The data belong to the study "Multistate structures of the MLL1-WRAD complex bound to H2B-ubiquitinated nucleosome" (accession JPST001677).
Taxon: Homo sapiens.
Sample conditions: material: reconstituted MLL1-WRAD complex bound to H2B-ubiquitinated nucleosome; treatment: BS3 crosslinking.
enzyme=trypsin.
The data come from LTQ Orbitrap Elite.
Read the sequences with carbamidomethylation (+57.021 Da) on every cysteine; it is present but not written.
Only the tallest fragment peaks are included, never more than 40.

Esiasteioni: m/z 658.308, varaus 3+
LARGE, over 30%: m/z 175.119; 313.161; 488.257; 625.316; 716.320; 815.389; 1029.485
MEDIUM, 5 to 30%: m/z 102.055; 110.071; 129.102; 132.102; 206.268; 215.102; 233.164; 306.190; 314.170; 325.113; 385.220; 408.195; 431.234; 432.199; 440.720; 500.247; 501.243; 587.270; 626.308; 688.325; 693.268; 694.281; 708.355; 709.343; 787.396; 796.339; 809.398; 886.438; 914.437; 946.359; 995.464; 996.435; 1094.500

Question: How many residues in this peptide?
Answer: 18 amino acid residues.

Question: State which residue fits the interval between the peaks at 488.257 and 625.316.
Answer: Gap of 137.059 observed, consistent with residue mass 137.059 for histidine (H).

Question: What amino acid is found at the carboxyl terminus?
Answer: R, that is, arginine.

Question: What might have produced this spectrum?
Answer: RIDDSEVVDATM(ox)HGNAAR
Confidence: confident, 99%
Next best: none

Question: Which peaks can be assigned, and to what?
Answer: 716.320: b6, 488.257: y5, 815.389: b7, 625.316: y6, 1029.485: b9, 313.161: y6++, 175.119: y1, 500.247: b4, 110.071: imm(H), 708.355: y7-CH4SO, 995.464: y10-CH4SO, 787.396: a7, 809.398: y8-CH4SO, 688.325: a6, 385.220: b3, 215.102: int VD, 431.234: y4, 408.195: b7++, 102.055: imm(E), 314.170: int VVD

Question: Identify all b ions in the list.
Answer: b3, b4, b6, b7 and b9.

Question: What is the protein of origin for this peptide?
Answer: Histone-lysine N-methyltransferase 2A (KMT2A, Q03164), residues 3886 to 3903.

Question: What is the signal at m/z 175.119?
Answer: Ion: y1. m/z: 175.119. Corresponds to the last residue (R), charge 1+.

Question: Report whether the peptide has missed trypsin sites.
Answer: The number of missed sites is 1: after R1.